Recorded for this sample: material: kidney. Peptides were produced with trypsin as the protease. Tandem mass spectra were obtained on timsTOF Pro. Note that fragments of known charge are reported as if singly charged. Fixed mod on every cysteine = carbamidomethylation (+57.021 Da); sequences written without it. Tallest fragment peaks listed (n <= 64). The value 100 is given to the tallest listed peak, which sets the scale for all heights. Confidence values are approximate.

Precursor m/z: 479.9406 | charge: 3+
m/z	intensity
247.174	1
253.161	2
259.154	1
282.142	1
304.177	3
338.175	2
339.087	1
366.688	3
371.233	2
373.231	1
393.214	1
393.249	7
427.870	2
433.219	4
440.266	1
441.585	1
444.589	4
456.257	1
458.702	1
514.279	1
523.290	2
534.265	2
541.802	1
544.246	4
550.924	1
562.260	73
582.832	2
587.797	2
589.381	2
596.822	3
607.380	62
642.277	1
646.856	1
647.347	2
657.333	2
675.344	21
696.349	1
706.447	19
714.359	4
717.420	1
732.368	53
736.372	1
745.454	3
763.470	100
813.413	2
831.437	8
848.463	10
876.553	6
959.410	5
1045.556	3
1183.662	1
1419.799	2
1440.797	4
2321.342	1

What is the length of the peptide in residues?
11 amino acid residues.

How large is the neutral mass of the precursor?
Multiplying (m/z − 1.00728) by 3 gives a neutral mass of 1436.800 Da.

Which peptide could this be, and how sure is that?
{"RFEELGVK(+86.04)FVK": 0.90}

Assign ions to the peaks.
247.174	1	unassigned
253.161	2	unassigned
259.154	1	unassigned
282.142	1	unassigned
304.177	3	b2
338.175	2	b5 2+
339.087	1	unassigned
366.688	3	b6 2+
371.233	2	unassigned
373.231	1	unassigned
393.214	1	unassigned
393.249	7	y3
427.870	2	unassigned
433.219	4	b3
440.266	1	unassigned
441.585	1	unassigned
444.589	4	unassigned
456.257	1	unassigned
458.702	1	unassigned
514.279	1	b8-H2O 2+
523.290	2	b8 2+
534.265	2	a4
541.802	1	unassigned
544.246	4	b4-H2O
550.924	1	unassigned
562.260	73	b4
582.832	2	unassigned
587.797	2	unassigned
589.381	2	unassigned
596.822	3	b9 2+
607.380	62	y4
642.277	1	unassigned
646.856	1	unassigned
647.347	2	a5
657.333	2	b5-H2O
675.344	21	b5
696.349	1	unassigned
706.447	19	y5
714.359	4	b6-H2O
717.420	1	unassigned
732.368	53	b6
736.372	1	unassigned
745.454	3	unassigned
763.470	100	y6
813.413	2	b7-H2O
831.437	8	b7
848.463	10	unassigned
876.553	6	y7
959.410	5	unassigned
1045.556	3	b8
1183.662	1	unassigned
1419.799	2	unassigned
1440.797	4	unassigned
2321.342	1	unassigned

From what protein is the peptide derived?
Lactoylglutathione lyase (Glo1, Q9CPU0), residues 141 to 151.

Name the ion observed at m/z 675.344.
The ion b5 gives the peak at m/z 675.344; it corresponds to the first 5 residues (RFEEL), charge 1+.

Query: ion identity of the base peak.
m/z 763.470 is identified as y6, representing the last 6 residues (GVKFVK), charge 1+.